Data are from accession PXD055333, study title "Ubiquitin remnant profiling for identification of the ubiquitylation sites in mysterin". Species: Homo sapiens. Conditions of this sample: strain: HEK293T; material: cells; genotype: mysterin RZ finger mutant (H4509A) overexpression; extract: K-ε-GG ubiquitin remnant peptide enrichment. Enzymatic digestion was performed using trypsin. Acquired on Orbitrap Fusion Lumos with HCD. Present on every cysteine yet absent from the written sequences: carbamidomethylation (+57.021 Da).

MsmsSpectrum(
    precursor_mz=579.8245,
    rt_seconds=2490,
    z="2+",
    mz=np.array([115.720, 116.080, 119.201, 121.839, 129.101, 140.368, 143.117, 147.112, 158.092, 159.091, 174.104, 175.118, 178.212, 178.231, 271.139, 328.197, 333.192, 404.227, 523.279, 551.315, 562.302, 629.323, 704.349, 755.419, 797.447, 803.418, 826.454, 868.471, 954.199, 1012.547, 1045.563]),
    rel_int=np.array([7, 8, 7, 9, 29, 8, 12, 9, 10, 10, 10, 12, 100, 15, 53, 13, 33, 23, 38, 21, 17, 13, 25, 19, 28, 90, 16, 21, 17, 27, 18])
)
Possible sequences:
* LK[+114.0429]VYHAWK: 0.99
Modified residues: a diglycine remnant of ubiquitin on K2
Elemental formula: C56H83N15O12
Theoretical neutral mass: 1157.6346 Da
Bond coverage: 6 of 7
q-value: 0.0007
Protein: Unconventional myosin-VI (MYO6, Q9UM54)
Protein positions: 1118-1125
Measured neutral mass: 1157.634 Da
Residues whose order the peaks leave open: Y4-H5
Marked peaks:
m/z 129.101: y1-H2O
m/z 147.112: y1
m/z 159.091: W immonium
m/z 333.192: y2
m/z 404.227: y3
m/z 523.279: y7++
m/z 704.349: y5
m/z 755.419: b5
m/z 803.418: y6
m/z 826.454: b6
m/z 1045.563: y7